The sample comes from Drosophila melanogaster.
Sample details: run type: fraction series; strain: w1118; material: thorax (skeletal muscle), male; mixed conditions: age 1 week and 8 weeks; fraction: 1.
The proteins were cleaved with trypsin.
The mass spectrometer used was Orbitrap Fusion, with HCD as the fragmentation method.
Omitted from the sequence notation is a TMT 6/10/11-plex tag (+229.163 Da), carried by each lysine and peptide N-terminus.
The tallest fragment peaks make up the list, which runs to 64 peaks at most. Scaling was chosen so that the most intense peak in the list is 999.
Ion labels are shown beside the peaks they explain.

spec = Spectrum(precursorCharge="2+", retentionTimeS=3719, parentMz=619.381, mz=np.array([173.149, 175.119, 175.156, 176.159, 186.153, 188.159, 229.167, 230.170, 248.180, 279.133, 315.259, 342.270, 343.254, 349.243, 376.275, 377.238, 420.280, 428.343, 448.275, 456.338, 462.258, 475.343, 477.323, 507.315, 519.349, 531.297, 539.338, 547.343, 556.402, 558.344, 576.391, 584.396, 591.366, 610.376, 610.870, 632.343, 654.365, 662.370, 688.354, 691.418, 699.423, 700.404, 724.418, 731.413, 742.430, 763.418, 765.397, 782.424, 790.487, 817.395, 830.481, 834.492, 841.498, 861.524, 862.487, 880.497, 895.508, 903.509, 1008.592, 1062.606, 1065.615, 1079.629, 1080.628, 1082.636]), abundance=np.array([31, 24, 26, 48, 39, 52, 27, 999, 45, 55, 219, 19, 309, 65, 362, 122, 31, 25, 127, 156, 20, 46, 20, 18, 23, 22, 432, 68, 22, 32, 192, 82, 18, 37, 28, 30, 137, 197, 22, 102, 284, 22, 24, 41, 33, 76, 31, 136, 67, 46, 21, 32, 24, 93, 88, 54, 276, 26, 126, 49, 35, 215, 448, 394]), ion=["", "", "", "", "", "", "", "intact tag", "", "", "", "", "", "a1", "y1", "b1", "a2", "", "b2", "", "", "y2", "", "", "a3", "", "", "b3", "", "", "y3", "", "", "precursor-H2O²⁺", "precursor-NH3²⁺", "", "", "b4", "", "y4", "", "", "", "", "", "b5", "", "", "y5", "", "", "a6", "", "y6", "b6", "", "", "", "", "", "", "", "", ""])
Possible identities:
* FAVDTVK, probability 0.99
Formula: C52[13C]8H98N10[15N]2O15
Share of listed intensity explained: 40%
Protein: Probable transaldolase (Taldo, Q9W1G0)
Residues: 315-321
Species: Drosophila melanogaster
Stretches of unproven order: none
Apparently also in the isolation window: IGIADYK/2 at m/z 619.38, with 539.338 is y2 | 584.396 is b4 | 654.365 is y3 | 699.423 is b5 | 895.508 is y6